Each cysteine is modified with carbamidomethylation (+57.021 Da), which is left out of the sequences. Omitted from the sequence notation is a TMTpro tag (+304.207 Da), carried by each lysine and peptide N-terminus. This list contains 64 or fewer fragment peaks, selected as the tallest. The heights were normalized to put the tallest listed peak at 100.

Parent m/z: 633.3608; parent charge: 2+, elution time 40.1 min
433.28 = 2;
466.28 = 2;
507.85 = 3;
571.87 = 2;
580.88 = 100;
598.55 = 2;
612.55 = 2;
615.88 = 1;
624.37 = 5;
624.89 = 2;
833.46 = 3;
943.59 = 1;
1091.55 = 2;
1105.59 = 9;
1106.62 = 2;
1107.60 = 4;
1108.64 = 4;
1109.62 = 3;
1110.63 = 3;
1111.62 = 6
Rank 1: QSSLGTAAAR
Conf.: 0.60
Competing matches: -
Precursor neutral mass: 1264.707 Da
Assigned peaks:
433.28 = 2 (b1);
466.28 = 2 (n/a);
507.85 = 3 (n/a);
571.87 = 2 (n/a);
580.88 = 100 (n/a);
598.55 = 2 (n/a);
612.55 = 2 (n/a);
615.88 = 1 (n/a);
624.37 = 5 (precursor-18(2+));
624.89 = 2 (n/a);
833.46 = 3 (y9);
943.59 = 1 (n/a);
1091.55 = 2 (b9);
1105.59 = 9 (n/a);
1106.62 = 2 (n/a);
1107.60 = 4 (n/a);
1108.64 = 4 (n/a);
1109.62 = 3 (n/a);
1110.63 = 3 (n/a);
1111.62 = 6 (n/a)

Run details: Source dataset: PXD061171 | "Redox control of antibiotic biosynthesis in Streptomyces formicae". The sample originates from Streptomyces formicae. Sample conditions: material: whole-cell biomass; medium: SFM agar; time: 5 days growth. Proteolysis: trypsin. Spectra from Orbitrap Eclipse, fragmentation method CID. Expect fragment mass errors of up to 0.5 m/z.